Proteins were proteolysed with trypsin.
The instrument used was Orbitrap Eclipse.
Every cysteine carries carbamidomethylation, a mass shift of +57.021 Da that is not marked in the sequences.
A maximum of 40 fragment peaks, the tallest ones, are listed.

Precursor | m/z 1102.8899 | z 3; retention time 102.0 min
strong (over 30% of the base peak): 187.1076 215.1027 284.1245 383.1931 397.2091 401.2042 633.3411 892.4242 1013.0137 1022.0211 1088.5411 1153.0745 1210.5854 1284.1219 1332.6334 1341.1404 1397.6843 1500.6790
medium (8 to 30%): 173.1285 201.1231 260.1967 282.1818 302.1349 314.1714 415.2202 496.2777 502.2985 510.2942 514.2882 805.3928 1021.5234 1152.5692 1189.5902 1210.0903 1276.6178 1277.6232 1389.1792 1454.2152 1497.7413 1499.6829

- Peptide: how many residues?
  30 residues.

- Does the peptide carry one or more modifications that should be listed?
  The answer is no.

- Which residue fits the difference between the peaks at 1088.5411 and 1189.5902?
  Between the peaks lies a gap of 101.0491, matching threonine (T), for which the residue mass is 101.0477.

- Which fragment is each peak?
  260.1967 (y2), 502.2985 (y4), 633.3411 (y5), 805.3928 (y7), 892.4242 (y8), 1088.5411 (y10), 1189.5902 (y11), 1276.6178 (y12), 1021.5234 (y19²⁺), 1152.5692 (y21²⁺), 1210.0903 (y22²⁺), 215.1027 (b2), 314.1714 (b3), 401.2042 (b4), 514.2882 (b5), 1013.0137 (y19-NH3²⁺), 383.1931 (b4-H2O), 496.2777 (b5-H2O), 187.1076 (a2), 173.1285 (internal SI-CO), 201.1231 (internal SI), 284.1245 (internal DVS-H2O), 302.1349 (internal DVS), 415.2202 (internal DVSI), 1022.0211 (y19²⁺ M+1), 1153.0745 (y21²⁺ M+1), 1210.5854 (y22²⁺ M+1), 1277.6232 (y12 M+1)

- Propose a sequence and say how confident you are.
  VDVSILNFDFDQRPSPSLSTPVSGDMNQLK (high)

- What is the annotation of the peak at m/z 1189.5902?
  The ion y11 accounts for m/z 1189.5902: the last 11 residues (TPVSGDMNQLK), charge 1+.